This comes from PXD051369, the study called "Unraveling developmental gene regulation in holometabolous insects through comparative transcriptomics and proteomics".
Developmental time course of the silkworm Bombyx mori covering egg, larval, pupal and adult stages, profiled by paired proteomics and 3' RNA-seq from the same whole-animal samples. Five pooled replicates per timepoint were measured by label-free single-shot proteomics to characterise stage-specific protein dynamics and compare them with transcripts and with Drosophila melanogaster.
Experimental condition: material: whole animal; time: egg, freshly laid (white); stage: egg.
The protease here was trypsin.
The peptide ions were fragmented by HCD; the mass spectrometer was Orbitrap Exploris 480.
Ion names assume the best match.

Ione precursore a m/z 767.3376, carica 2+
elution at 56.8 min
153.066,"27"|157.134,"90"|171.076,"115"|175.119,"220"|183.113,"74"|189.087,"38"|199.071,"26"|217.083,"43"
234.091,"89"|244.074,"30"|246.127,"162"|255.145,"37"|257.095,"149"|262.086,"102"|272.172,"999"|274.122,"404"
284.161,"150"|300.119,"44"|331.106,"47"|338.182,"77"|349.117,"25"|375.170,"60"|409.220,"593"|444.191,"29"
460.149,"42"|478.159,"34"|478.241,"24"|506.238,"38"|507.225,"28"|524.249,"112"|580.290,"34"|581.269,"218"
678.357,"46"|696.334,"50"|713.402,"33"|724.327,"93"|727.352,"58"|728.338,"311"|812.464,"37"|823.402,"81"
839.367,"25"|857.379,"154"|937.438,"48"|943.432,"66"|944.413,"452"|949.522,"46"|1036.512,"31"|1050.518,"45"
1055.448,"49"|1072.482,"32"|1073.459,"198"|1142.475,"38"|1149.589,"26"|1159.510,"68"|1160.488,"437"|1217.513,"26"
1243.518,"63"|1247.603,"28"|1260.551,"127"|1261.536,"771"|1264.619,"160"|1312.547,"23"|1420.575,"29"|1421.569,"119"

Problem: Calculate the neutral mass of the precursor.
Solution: 1532.661 Da, found by subtracting 1.00728 from the m/z and multiplying the difference by 2.

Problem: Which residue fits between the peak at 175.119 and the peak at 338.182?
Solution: Between the peaks lies a gap of 163.063, matching tyrosine (Y), for which the residue mass is 163.063.

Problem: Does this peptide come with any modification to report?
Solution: Yes, it is modified: carbamidomethylation on C2.

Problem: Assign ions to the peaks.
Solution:
175.119 → y(1)+
246.127 → a(2)+
274.122 → b(2)+
331.106 → int(C[+57.0215]TS-H2O)
338.182 → y(2)+
349.117 → int(C[+57.0215]TS)
375.170 → b(3)+
409.220 → y(3)+
444.191 → b(4)-H2O+
478.159 → int(C[+57.0215]TSE)
506.238 → y(4)-NH3+
580.290 → y(5)+
727.352 → y(6)+
839.367 → y(7)-NH3+
943.432 → y(8)+
1055.448 → y(9)-NH3+
1142.475 → y(10)-NH3+
1159.510 → y(10)+
1243.518 → y(11)-NH3+
1260.551 → y(11)+
1420.575 → y(12)+

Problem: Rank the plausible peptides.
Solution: IC[+57.0215]TSESEFGNAYR (very high)